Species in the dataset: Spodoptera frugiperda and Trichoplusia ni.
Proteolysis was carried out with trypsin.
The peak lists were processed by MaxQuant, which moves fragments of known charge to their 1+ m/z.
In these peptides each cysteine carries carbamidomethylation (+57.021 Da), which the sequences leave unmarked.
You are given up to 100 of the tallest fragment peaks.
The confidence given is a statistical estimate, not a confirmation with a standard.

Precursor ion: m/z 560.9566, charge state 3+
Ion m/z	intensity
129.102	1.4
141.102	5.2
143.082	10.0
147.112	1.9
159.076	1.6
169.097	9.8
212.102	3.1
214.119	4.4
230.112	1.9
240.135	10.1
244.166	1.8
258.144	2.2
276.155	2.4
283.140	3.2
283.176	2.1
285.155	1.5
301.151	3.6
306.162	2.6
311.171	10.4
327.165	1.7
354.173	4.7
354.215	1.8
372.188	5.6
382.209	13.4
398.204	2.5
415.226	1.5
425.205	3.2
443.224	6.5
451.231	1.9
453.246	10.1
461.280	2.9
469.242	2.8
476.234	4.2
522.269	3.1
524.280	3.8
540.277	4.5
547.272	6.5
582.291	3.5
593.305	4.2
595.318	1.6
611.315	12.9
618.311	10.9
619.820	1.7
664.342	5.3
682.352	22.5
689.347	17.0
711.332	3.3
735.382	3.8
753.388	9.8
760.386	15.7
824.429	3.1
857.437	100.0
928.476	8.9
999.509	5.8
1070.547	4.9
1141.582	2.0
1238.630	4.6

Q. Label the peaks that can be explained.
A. 857.437 is y9; 682.352 is b9; 689.347 is y7; 760.386 is y8; 382.209 is internal-PAAAA; 611.315 is b8; 618.311 is y6; 311.171 is internal-AAPA; 240.135 is internal-AAP; 453.246 is internal-PAAAAA; 143.082 is b2; 753.388 is b10; 169.097 is internal-AP; 928.476 is y10; 547.272 is y5; 443.224 is b6; 999.509 is y11; 372.188 is b5; 664.342 is b9-H2O; 141.102 is internal-AP-CO; 1070.547 is y12; 354.173 is b5-H2O; 1238.630 is y14; 540.277 is b7; 214.119 is b3; 593.305 is b8-H2O; 476.234 is y4; 735.382 is b10-H2O; 301.151 is b4; 283.140 is b4-H2O; 522.269 is b7-H2O; 212.102 is internal-AAS-H2O; 824.429 is b11; 276.155 is y2; 258.144 is y2-H2O; 1141.582 is y13; 147.112 is y1; 230.112 is internal-AAS; 327.165 is internal-SAAP; 619.820 is y14²⁺; 159.076 is internal-AS; 285.155 is internal-AAAA; 129.102 is y1-H2O

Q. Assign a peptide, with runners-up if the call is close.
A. AAASAAPAAAAPAAAAAEEK
Confidence in the match: confident

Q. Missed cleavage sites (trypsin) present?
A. None.